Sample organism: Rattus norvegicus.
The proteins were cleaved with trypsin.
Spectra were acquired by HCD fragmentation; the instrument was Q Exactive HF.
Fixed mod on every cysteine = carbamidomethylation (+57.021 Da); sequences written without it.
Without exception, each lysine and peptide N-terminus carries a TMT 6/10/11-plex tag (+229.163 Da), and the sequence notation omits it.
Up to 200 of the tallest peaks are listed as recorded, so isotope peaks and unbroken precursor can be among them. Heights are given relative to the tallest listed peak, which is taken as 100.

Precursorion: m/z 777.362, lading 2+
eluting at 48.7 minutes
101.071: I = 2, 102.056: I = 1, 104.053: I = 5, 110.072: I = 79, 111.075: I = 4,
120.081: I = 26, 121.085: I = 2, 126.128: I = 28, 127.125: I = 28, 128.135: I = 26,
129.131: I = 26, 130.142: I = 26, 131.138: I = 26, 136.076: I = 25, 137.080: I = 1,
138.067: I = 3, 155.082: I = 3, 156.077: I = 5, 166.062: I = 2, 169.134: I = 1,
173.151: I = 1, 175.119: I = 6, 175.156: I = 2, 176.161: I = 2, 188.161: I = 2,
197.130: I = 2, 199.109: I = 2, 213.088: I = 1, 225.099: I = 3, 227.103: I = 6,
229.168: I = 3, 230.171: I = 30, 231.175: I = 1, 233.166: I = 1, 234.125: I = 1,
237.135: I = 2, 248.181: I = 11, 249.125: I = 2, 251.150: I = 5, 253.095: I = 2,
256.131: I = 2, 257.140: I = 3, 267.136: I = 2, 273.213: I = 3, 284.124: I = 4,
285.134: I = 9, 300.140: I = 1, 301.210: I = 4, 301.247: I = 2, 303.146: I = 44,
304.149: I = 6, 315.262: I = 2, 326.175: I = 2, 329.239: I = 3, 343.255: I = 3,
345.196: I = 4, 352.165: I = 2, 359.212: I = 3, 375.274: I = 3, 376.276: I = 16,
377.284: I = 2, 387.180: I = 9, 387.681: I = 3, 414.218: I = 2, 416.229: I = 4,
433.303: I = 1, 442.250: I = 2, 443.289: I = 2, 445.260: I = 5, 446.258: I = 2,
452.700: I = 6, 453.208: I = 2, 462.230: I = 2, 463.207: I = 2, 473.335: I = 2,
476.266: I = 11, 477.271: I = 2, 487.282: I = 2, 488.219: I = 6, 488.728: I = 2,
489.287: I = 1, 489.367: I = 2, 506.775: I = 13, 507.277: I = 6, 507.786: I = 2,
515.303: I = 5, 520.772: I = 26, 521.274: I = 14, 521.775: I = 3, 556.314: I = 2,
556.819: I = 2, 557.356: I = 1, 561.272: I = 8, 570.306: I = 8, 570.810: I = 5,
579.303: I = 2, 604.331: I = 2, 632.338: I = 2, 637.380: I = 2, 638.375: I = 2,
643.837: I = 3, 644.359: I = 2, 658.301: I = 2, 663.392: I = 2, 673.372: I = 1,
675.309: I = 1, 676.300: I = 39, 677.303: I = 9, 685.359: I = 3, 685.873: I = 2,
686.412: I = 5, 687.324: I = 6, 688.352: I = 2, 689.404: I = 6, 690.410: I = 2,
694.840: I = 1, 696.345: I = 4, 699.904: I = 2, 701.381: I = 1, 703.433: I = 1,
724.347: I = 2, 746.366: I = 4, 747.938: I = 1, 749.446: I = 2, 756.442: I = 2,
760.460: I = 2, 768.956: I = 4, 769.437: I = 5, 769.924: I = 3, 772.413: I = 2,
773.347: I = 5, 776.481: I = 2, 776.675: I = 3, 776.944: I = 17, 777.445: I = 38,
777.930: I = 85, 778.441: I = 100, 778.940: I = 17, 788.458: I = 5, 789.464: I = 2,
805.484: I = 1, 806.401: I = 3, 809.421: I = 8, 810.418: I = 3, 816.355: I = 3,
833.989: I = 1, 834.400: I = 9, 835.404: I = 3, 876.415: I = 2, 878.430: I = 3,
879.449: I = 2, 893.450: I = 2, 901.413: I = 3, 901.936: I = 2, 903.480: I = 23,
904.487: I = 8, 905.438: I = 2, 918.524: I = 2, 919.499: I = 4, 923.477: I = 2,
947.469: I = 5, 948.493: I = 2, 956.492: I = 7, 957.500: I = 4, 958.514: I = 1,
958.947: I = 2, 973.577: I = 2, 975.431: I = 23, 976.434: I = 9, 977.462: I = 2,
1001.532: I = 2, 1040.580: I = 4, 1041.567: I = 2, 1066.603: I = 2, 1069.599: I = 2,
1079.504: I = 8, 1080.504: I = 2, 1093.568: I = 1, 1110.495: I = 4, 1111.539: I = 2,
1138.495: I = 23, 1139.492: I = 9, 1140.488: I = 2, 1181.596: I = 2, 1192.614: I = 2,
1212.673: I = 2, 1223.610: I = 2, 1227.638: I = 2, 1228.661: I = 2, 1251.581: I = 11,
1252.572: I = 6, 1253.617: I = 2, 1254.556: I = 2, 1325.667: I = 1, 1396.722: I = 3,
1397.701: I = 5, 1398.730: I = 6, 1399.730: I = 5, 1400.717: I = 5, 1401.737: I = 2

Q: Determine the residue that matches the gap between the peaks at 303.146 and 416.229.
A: Subtraction gives 113.083, which matches the residue mass of leucine or isoleucine (L/I) (113.084).

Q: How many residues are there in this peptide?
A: 11 residues in total.

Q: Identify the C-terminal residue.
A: Phenylalanine, i.e. F.

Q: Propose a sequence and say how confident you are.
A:
* ESDDPMAYIHF (0.99)

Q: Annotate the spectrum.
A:
imm(H): 110.072
y2: 303.146
b4: 676.300
whole tag: 230.171
reporter ion: 127.125
reporter ion: 126.128
reporter ion: 131.138
reporter ion: 130.142
reporter ion: 129.131
reporter ion: 128.135
imm(F): 120.081
imm(Y): 136.076
b8: 1138.495
b7: 975.431
b9: 1251.581
y2-H2O: 285.134
b4 isotope: 677.303
b7 isotope: 976.434
b8 isotope: 1139.492
b3: 561.272
y2 isotope: 304.149
y8-H2O^2+: 488.219
b5: 773.347
int IH: 251.150
imm(M): 104.053
y3: 416.229
a8: 1110.495
imm(H) isotope: 111.075
y7: 878.430
b1: 359.212
b8 2nd isotope: 1140.488
imm(F) isotope: 121.085
int YIH: 414.218
whole tag isotope: 231.175
int DP: 213.088
imm(E): 102.056
int PMA: 300.140
imm(Y) isotope: 137.080

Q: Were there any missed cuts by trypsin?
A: Count: 0.

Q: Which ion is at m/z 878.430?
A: m/z 878.430 = y7; the last 7 residues (PMAYIHF), charge 1+.

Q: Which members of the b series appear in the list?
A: b1, b3, b4, b5, b7, b8 and b9.